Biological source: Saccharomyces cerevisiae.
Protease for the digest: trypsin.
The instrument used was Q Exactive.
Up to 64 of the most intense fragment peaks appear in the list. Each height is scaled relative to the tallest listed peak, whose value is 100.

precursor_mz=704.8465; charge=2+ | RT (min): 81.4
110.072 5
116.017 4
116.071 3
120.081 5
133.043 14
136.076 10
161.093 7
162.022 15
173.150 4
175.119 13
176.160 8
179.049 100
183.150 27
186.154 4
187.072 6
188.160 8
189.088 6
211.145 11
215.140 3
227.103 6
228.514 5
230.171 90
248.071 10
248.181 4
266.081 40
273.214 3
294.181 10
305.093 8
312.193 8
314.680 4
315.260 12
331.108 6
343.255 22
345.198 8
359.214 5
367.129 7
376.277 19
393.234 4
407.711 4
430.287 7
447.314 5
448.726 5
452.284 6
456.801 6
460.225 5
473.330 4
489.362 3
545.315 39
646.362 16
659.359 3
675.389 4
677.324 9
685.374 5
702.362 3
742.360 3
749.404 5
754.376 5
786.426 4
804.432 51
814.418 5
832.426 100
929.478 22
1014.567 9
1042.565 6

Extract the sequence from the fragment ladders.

The precursor sits at m/z 704.8465 with charge 2+, so the neutral mass is 1407.678 Da.

y ions, from the C-terminus, starting at water plus a proton (19.018):
y1 179.049: +160.031 = C(+57.02)
y2 266.081: +87.032 = S
y3 367.129: +101.048 = T
The gap from the last y ion to the whole peptide (MH+) is 1041.56, which corresponds to a gap, left open

b ladder, starting at 1.007 for a proton, read from the N-terminus:
b1 343.255: +342.248 = L/I with the terminal +229.16
b2 430.287: +87.032 = S
b3 545.315: +115.028 = D
b4 646.362: +101.047 = T
b? 832.426: +186.064 = a mass that would fit W, or A + D, or E + G
b? 929.478: +97.052 = P
b? 1042.565: +113.087 = L/I
Step from the final b ion to the whole peptide (MH+ - H2O): 348.11 = a gap, left open

Together the steps give (tmt)-LSDT<gap 186.064>PLTSC(cam), with each open stretch written as its mass. I and L are not distinguished.

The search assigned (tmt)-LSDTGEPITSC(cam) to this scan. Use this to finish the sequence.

GE weighs 186.064, for the gap of 186.064.
Total: 1407.675 Da calculated, 1407.678 Da from the precursor.

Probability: 99%
Peak assignments: 133.043 is imm C(cam), 161.093 is int. TS-CO, 179.049 is y1, 183.150 is int. PI-CO, 187.072 is int. GE, 189.088 is int. TS, 211.145 is int. PI, 215.140 is int. IT, 227.103 is int. EP, 230.171 is intact tag, 248.071 is y2-H2O, 266.081 is y2, 294.181 is int. PIT-H2O, 312.193 is int. PIT, 315.260 is a1, 343.255 is b1, 367.129 is y3, 430.287 is b2, 545.315 is b3, 646.362 is b4, 685.374 is b5-H2O, 804.432 is a6, 814.418 is b6-H2O, 832.426 is b6, 929.478 is b7, 1014.567 is a8, 1042.565 is b8